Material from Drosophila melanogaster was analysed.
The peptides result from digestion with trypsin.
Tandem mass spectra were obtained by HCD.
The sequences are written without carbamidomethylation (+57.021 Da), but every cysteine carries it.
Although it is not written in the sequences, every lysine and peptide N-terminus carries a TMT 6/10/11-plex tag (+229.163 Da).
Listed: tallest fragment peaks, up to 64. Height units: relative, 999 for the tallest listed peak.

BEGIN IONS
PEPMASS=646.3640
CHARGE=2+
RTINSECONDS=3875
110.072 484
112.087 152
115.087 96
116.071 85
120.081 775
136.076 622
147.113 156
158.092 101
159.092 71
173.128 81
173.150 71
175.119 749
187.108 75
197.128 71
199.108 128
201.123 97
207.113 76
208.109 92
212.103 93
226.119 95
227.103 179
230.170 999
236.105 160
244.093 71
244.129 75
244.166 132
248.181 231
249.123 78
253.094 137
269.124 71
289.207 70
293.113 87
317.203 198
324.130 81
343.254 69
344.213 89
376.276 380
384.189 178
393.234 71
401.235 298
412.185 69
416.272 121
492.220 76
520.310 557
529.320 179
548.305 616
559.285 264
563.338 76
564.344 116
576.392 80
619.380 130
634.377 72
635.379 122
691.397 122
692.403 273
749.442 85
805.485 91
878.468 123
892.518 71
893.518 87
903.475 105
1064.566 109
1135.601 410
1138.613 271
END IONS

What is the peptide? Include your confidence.
SVFAGISPER - almost certain, 99%

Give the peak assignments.
112.087  imm. R-17
120.081  imm. F
158.092  y1-17
175.119  y1
230.170  tag ion
289.207  a1
317.203  b1
384.189  y3-17
416.272  b2
563.338  b3
634.377  b4
691.397  b5

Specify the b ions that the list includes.
b1, b2, b3, b4 and b5.

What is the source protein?
Dolichyl-diphosphooligosaccharide--protein glycosyltransferase subunit DAD1 (Dad1, Q9VLM5), residues 82 to 91.

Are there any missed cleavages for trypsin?
Zero missed sites.